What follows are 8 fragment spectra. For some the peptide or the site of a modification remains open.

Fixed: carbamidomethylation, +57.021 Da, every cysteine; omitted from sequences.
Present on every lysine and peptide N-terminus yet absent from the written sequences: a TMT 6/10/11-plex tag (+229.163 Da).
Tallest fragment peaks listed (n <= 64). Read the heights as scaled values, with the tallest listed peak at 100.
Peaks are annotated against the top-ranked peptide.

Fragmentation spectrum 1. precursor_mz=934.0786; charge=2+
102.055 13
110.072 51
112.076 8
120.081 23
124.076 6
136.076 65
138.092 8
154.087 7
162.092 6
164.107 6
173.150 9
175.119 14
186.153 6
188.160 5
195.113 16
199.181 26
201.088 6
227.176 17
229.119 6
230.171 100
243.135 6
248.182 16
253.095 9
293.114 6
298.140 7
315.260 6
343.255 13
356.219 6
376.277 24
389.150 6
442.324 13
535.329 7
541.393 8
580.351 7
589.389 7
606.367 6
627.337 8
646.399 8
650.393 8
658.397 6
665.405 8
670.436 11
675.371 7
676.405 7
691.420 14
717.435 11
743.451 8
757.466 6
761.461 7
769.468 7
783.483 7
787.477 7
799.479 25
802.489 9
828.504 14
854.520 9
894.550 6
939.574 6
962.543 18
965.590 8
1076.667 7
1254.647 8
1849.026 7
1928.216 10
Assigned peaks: -
ID: none found
Precursor neutral mass: 1866.143 Da

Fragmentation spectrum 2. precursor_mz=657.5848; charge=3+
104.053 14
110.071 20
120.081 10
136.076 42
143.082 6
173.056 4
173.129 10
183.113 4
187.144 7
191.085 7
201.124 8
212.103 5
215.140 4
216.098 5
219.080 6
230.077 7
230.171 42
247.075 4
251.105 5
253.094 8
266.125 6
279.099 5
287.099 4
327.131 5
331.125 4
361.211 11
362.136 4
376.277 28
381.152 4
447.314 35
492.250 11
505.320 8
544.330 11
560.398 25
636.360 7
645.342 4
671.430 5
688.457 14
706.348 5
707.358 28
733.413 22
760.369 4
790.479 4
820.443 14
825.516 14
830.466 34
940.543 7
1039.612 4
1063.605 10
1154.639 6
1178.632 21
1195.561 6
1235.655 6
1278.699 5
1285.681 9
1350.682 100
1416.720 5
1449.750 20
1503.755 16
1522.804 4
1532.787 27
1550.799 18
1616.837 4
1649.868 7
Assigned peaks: -
ID: unassigned
Precursor neutral mass: 1969.733 Da

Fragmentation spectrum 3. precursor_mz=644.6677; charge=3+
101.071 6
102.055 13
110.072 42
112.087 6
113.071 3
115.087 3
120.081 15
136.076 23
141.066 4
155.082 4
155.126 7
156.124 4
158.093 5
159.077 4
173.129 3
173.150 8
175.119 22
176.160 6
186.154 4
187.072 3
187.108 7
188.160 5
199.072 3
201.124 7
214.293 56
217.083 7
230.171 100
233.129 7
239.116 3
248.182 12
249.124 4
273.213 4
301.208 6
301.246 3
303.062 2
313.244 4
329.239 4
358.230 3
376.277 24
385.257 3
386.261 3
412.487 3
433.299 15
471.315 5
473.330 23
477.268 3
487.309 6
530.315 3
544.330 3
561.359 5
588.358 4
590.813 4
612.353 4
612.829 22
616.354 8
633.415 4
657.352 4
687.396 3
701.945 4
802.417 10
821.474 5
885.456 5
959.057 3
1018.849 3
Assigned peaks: -
ID: no reliable match
Precursor neutral mass: 1930.981 Da

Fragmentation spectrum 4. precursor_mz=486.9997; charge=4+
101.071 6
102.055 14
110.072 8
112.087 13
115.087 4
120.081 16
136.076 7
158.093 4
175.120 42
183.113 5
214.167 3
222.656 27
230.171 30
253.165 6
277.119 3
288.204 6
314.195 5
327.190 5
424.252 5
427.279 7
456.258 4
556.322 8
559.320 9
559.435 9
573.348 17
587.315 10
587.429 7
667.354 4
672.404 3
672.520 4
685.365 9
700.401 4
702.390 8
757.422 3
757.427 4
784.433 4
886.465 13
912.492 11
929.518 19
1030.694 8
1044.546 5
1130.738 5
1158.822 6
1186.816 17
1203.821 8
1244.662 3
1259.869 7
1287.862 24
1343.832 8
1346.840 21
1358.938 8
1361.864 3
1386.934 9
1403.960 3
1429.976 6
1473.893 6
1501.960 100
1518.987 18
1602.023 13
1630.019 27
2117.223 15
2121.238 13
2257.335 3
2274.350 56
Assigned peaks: -
ID: no peptide assigned
Precursor neutral mass: 1943.970 Da

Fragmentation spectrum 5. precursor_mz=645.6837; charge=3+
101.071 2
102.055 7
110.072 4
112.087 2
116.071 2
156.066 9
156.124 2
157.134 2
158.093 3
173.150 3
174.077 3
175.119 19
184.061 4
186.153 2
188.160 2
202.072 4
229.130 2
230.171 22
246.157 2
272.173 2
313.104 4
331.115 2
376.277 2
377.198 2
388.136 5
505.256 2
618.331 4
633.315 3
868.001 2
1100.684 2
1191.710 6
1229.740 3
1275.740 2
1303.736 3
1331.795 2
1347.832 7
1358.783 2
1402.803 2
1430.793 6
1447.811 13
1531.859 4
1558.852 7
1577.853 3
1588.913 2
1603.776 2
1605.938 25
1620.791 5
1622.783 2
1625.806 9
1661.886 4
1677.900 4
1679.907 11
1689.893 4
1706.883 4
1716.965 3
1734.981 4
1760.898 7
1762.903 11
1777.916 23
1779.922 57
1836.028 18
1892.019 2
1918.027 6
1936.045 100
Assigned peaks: -
ID: unassigned
Precursor neutral mass: 1934.029 Da

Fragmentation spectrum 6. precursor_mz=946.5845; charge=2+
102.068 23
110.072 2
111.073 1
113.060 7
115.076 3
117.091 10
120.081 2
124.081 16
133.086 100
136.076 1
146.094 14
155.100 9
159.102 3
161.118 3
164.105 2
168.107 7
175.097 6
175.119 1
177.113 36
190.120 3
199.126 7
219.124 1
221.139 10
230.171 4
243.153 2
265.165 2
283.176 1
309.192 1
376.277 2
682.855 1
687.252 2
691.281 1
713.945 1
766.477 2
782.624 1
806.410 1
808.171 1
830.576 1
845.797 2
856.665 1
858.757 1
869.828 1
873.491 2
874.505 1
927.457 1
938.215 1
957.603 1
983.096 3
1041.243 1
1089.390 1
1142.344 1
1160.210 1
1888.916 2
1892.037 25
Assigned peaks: -
ID: no peptide assigned
Precursor neutral mass: 1891.154 Da

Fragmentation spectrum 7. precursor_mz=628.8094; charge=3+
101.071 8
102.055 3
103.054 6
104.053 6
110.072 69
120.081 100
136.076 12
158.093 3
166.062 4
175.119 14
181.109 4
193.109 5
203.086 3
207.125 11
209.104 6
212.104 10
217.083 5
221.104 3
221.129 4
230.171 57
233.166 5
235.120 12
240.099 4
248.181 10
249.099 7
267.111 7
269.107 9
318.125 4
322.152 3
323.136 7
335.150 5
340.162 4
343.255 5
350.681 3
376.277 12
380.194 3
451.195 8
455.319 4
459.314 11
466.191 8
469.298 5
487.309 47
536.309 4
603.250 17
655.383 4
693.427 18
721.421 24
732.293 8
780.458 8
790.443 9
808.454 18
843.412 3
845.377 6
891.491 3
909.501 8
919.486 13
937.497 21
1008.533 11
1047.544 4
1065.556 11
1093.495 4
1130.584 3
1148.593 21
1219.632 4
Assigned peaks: -
ID: no reliable match
Precursor neutral mass: 1883.406 Da

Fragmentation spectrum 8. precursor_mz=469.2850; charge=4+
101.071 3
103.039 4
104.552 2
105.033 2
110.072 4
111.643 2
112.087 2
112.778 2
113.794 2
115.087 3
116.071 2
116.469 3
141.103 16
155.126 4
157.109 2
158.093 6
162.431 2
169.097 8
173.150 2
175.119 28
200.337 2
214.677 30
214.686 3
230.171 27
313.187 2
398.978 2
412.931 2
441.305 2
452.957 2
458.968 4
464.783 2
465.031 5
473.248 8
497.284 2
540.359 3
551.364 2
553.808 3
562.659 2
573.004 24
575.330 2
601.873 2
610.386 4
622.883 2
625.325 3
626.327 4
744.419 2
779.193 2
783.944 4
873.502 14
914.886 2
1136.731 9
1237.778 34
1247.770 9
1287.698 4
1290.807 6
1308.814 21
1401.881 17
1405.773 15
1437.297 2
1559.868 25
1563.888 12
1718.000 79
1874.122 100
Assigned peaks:
175.119 y1
473.248 y5
1287.698 y11
1401.881 b7
157.109 y1-H2O
158.093 y1-NH3
464.783 parent-H2O^4+
465.031 parent-NH3^4+
1874.122 parent
101.071 imm(Q)
112.087 imm(R-NH3)
230.171 whole tag
ID: KQGKGTNPSGGR
How sure: 0.45
Alternative assignments: something unlisted, probability 0.55
Precursor neutral mass: 1873.111 Da

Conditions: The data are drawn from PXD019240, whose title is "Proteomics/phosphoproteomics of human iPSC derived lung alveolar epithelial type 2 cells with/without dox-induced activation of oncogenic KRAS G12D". The specimen is from Homo sapiens. Protease: trypsin. These spectra were measured on Q Exactive HF-X. The software merged each recognised isotope cluster into one peak at charge 1.